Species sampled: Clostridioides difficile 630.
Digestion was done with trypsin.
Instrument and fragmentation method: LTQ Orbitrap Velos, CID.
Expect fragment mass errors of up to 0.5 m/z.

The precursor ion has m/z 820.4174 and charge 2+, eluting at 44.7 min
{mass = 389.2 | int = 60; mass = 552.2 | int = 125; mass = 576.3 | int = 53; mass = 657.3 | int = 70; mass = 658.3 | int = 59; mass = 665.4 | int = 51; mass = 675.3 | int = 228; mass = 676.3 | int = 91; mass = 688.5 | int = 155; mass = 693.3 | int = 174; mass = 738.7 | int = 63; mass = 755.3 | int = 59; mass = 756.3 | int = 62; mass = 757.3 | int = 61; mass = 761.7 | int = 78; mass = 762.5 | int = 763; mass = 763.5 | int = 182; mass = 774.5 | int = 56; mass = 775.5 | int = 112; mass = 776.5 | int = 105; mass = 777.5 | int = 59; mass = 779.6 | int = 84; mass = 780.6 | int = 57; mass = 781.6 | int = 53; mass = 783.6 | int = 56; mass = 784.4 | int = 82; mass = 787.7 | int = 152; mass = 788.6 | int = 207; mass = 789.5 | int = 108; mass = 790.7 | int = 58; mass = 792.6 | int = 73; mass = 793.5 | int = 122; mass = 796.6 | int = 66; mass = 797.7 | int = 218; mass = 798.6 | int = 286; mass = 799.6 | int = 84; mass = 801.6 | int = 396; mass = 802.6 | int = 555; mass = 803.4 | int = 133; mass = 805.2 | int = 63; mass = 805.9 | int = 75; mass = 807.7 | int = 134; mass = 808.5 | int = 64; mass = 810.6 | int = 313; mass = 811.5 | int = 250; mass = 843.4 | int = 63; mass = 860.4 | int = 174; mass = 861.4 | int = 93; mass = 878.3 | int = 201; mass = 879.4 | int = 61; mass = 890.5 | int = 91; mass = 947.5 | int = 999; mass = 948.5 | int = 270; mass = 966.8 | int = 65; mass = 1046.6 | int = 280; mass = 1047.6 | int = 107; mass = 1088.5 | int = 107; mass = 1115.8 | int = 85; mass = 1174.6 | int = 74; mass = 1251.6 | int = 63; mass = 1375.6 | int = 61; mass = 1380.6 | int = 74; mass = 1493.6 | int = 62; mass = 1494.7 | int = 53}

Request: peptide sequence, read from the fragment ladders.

The precursor m/z of 820.4174 at charge 2+ translates to a neutral mass of 1638.820 Da.

y ions, from the C-terminus, starting at water plus a proton (19.018):
y 389.2: +370.2 = an unread stretch
y 552.2: +163.0 = Y
y 665.4: +113.2 = L/I
y 762.5: +97.1 = P
y 890.5: +128.0 = K/Q
y 947.5: +57.0 = G
y 1046.6: +99.1 = V
y 1174.6: +128.0 = K/Q
y 1375.6: +201.0 = maybe N + S; order not shown
Mass difference, last y ion to MH+: 264.2 = maybe T + Y; order not shown

b ladder, read from the N-terminal end, beginning with a proton (1.007):
b 693.3: +692.3 = an unread stretch
b 878.3: +185.0 = maybe A + N, or G + K/Q; order not shown
b 1088.5: +210.2 = maybe L/I + P; order not shown
b 1251.6: +163.1 = Y
b 1380.6: +129.0 = E
b 1493.6: +113.0 = L/I
MH+ - H2O - last b ion: 128.2 = K/Q

These singly charged ions give only part of the sequence: <264.2><201.0>(K/Q)VG(K/Q)PLYEL(K/Q). Read L as L or I.

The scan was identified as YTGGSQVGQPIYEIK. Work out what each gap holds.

264.2 = YT (calculated 264.111)
201.0 = GGS (calculated 201.075)
The whole peptide comes to 1638.825 Da, against 1638.820 measured.

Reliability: very strong, 99%
Fragment annotation:
- 389.2: y(3)
- 552.2: y(4)
- 576.3: b(6)-H2O
- 665.4: y(5)
- 675.3: b(7)-H2O
- 676.3: b(7)-H2O 13C
- 688.5: y(13)++
- 693.3: b(7)
- 762.5: y(6)
- 763.5: y(6) 13C
- 860.4: b(9)-H2O
- 878.3: b(9)
- 879.4: b(9) 13C
- 890.5: y(7)
- 947.5: y(8)
- 948.5: y(8) 13C
- 1046.6: y(9)
- 1047.6: y(9) 13C
- 1088.5: b(11)
- 1174.6: y(10)
- 1251.6: b(12)
- 1375.6: y(13)
- 1380.6: b(13)
- 1493.6: b(14)
- 1494.7: b(14) 13C